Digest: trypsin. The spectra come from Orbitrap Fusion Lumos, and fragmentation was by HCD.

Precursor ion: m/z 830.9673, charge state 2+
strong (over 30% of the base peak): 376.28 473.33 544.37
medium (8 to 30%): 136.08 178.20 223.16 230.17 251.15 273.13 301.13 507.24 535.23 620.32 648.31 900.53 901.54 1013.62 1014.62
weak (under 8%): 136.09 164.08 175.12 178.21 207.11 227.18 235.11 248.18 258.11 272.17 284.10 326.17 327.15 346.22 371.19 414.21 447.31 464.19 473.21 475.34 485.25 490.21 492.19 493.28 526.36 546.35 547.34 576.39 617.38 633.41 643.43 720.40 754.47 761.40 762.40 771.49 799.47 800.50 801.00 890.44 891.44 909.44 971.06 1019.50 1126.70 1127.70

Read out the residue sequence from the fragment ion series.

The 2+ precursor at m/z 830.9673 corresponds to a neutral mass of 1659.920 Da.

y ladder from the C-terminus, baseline water + proton = 19.018:
y1 376.28: +357.26 = K(+229.16)
y2 473.33: +97.05 = P
y3 544.37: +71.04 = A
y4 643.43: +99.06 = V
y5 771.49: +128.06 = Q
y6 900.53: +129.04 = E
y7 1013.62: +113.09 = L/I
y8 1126.70: +113.08 = L/I
Mass difference, last y ion to MH+: 534.23 = a stretch of undetermined residues

Here is the b series, read from the N-terminus and starting from a proton (1.007):
b2 235.11: +234.10 = a gap (could be A + Y, or F + S, or H + P, in either order)
b4 535.23: +300.12 = a gap (could be H + Y, or N + W, in either order)
b5 648.31: +113.08 = L/I
b6 761.40: +113.09 = L/I
b7 890.44: +129.04 = E

What the steps support is [234.10 Da][300.12 Da]LLEQVAPK[+229.1629]; they leave the rest open. L stands for leucine or isoleucine, which have the same mass.

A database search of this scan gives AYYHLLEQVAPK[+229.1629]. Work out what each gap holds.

234.10 = AY (calculated 234.100)
300.12 = YH (calculated 300.122)
The peptide's calculated mass is 1659.919 Da.

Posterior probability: 0.99
Fragment annotation:
376.28 → y1
473.33 → y2
544.37 → y3
643.43 → y4
771.49 → y5
900.53 → y6
1013.62 → y7
1126.70 → y8
235.11 → b2
535.23 → b4
648.31 → b5
761.40 → b6
890.44 → b7
526.36 → y3-H2O
754.47 → y5-NH3
207.11 → a2
507.24 → a4
620.32 → a5
223.16 → int(HL-CO)
227.18 → int(LL)
251.15 → int(HL)
258.11 → int(EQ)
273.13 → int(YH-CO)
301.13 → int(YH)
371.19 → int(LEQ)
414.21 → int(YHL)
464.19 → int(YYH)
493.28 → int(HLLE)
136.08 → Y immonium
230.17 → whole tag